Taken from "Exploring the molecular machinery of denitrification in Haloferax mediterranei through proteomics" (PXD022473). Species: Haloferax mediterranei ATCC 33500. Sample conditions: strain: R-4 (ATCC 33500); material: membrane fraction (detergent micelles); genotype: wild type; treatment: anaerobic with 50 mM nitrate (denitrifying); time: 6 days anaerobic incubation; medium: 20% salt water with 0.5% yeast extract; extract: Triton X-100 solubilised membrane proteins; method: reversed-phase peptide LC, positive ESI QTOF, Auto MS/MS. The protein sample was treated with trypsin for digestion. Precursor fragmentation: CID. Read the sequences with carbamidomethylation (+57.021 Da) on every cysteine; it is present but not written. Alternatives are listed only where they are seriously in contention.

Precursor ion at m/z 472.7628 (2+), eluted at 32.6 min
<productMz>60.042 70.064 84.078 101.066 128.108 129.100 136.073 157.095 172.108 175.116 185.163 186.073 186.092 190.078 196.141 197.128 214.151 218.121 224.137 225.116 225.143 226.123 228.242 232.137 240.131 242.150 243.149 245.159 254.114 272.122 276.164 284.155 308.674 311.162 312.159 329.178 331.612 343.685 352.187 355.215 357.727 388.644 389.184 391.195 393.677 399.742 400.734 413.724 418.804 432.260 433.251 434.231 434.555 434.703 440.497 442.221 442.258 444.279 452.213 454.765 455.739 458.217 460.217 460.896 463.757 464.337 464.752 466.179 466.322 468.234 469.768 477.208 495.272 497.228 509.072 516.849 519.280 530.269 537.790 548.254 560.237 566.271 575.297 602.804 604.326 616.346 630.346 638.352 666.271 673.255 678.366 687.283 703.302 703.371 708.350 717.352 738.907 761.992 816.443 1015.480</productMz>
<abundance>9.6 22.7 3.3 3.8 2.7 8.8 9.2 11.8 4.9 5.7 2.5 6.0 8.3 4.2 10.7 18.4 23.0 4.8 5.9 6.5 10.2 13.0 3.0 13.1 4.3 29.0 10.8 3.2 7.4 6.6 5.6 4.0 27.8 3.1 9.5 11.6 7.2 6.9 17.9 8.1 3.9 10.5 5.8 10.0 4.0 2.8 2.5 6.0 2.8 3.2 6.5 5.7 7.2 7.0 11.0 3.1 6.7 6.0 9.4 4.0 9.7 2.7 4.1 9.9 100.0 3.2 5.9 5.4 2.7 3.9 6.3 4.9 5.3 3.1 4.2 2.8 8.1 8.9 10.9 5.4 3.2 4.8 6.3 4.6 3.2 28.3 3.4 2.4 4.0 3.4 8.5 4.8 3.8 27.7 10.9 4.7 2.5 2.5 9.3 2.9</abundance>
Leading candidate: QLSPSSLGR
Confidence: confident, 99%
Competing matches: none
Molecular formula: C39H69N13O14
Backbone bonds with an ion: 7 of 8
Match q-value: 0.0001
Residues the ladder does not order: S6-L7
Peak annotations:
70.064	immonium P
175.116	y(1)
214.151	a(2)
224.137	b(2)-H2O
232.137	y(2)
242.150	b(2)
254.114	SPS-H2O internal
272.122	SPS internal
308.674	y(6)++
312.159	b(3)-NH3
329.178	b(3)
352.187	y(7)++
432.260	y(4)
463.757	precursor-H2O++
519.280	y(5)
616.346	y(6)
703.371	y(7)
816.443	y(8)